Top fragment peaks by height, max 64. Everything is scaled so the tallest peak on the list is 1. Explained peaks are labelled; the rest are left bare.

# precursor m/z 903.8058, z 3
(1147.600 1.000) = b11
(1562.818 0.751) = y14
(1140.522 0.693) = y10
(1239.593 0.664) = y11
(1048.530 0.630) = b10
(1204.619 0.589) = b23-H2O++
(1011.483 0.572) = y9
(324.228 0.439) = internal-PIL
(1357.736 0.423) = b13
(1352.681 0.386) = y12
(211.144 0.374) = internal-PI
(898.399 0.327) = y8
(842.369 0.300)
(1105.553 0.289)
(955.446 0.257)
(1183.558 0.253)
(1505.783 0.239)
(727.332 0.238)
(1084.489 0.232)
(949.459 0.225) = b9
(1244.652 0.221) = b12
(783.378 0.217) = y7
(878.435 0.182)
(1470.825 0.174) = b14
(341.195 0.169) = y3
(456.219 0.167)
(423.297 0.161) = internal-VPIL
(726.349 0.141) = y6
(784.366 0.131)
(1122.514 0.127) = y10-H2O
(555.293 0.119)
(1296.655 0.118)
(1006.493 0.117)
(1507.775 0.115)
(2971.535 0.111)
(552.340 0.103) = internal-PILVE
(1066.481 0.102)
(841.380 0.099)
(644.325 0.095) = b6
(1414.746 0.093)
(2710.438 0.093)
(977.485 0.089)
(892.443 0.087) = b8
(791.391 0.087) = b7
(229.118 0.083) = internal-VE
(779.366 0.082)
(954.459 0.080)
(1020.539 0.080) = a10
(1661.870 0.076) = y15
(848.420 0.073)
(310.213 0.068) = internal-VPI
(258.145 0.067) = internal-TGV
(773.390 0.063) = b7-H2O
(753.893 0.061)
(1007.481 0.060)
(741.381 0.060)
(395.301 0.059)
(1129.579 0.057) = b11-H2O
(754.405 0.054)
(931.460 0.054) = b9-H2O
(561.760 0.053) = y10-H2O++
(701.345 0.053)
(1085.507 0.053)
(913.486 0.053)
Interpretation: SKGEELFTGVVPILVELDGD(cam)VNGHK [40%]; or SKGEELFTGVVPILVELDGDVNGH(cam)K [20%]; or SKGEELFTGVVPILVELD(cam)GDVNGHK [10%]; or anything else [30%]

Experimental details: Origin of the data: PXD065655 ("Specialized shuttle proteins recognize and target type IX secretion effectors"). The sample originates from Flavobacterium johnsoniae. Recorded for this sample: strain: CJ1827 (streptomycin-resistant derivative of ATCC 17061); material: cell lysate; medium: Casitone Yeast Extract (CYE); extract: anti-GFP co-immunoprecipitation after DSSO cross-linking. Proteolysis was carried out with trypsin. The instrument was Q Exactive Plus. Charge deconvolution was applied to those fragments whose charge was readable.